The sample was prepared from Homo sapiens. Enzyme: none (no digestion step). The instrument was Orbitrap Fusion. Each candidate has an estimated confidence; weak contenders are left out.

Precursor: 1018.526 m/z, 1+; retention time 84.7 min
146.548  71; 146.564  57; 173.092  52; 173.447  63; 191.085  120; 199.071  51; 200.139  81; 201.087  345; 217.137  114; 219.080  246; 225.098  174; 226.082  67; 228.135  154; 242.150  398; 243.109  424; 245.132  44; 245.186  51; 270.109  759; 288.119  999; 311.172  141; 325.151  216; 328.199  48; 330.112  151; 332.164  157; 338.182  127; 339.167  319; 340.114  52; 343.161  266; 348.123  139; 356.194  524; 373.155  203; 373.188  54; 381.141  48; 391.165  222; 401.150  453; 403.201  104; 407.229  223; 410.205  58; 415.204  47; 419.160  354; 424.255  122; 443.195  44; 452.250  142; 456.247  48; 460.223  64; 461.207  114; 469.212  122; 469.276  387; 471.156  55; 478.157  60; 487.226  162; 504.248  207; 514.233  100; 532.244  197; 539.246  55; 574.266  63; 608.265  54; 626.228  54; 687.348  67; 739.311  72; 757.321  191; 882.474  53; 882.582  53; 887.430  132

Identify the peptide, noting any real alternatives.
AESMIQNLI
Confidence: 99%

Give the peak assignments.
173.092 -> a(2)+, 201.087 -> b(2)+, 245.186 -> y(2)+, 288.119 -> b(3)+, 330.112 -> internal ESM-H2O, 332.164 -> internal SMI, 348.123 -> internal ESM, 356.194 -> internal IQN, 373.188 -> internal MIQ, 391.165 -> a(4)+, 401.150 -> b(4)-H2O+, 419.160 -> b(4)+, 460.223 -> internal SMIQ, 461.207 -> internal ESMI, 469.276 -> y(4)-H2O+, 504.248 -> a(5)+, 514.233 -> b(5)-H2O+, 532.244 -> b(5)+, 757.321 -> b(7)-NH3+, 887.430 -> b(8)+

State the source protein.
Protein diaphanous homolog 3 (DIAPH3, Q9NSV4), residues 750 to 758.

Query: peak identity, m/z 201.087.
m/z 201.087, ion b(2)+, the first 2 residues (AE), charge 1+.